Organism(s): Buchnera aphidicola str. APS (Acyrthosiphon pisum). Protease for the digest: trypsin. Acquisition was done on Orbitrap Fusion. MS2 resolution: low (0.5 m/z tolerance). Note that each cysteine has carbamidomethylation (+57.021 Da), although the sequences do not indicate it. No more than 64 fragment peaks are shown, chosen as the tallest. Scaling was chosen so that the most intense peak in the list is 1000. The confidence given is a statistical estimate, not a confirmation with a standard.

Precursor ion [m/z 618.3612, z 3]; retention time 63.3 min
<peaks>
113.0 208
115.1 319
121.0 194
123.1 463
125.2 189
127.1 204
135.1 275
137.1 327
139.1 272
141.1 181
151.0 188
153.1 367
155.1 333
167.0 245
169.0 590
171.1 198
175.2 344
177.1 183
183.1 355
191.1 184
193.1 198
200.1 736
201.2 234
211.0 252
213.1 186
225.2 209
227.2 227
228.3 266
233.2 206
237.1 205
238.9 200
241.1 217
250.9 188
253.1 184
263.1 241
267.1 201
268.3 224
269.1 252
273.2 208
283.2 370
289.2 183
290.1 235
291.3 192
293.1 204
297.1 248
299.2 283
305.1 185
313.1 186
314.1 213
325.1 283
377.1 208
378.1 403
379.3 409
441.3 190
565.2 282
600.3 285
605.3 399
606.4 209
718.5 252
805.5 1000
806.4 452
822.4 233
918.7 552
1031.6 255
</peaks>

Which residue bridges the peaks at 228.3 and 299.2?
Gap 70.9: alanine (A), residue mass 71.0.

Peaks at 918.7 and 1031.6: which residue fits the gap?
It works out to 112.9, which fits leucine or isoleucine (L/I) (residue mass 113.1).

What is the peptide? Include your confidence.
NIANPIAQILSLSMLVR, confident

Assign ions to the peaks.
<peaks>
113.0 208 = unknown
115.1 319 = unknown
121.0 194 = unknown
123.1 463 = unknown
125.2 189 = unknown
127.1 204 = unknown
135.1 275 = unknown
137.1 327 = unknown
139.1 272 = unknown
141.1 181 = unknown
151.0 188 = unknown
153.1 367 = unknown
155.1 333 = unknown
167.0 245 = unknown
169.0 590 = unknown
171.1 198 = unknown
175.2 344 = y1
177.1 183 = unknown
183.1 355 = unknown
191.1 184 = unknown
193.1 198 = unknown
200.1 736 = a2
201.2 234 = unknown
211.0 252 = unknown
213.1 186 = unknown
225.2 209 = unknown
227.2 227 = unknown
228.3 266 = b2
233.2 206 = unknown
237.1 205 = unknown
238.9 200 = unknown
241.1 217 = unknown
250.9 188 = unknown
253.1 184 = unknown
263.1 241 = unknown
267.1 201 = unknown
268.3 224 = unknown
269.1 252 = unknown
273.2 208 = unknown
283.2 370 = unknown
289.2 183 = unknown
290.1 235 = unknown
291.3 192 = unknown
293.1 204 = unknown
297.1 248 = unknown
299.2 283 = b3
305.1 185 = unknown
313.1 186 = unknown
314.1 213 = unknown
325.1 283 = unknown
377.1 208 = unknown
378.1 403 = unknown
379.3 409 = unknown
441.3 190 = unknown
565.2 282 = unknown
600.3 285 = unknown
605.3 399 = y5
606.4 209 = unknown
718.5 252 = y6
805.5 1000 = y7
806.4 452 = y7 13C
822.4 233 = unknown
918.7 552 = y8
1031.6 255 = y9
</peaks>

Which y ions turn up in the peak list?
y1, y5, y6, y7, y8 and y9.

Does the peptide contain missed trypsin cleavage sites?
None present.

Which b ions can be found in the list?
b2 and b3.

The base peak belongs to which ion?
For m/z 805.5, the assignment is y7: the last 7 residues (SLSMLVR), charge 1+.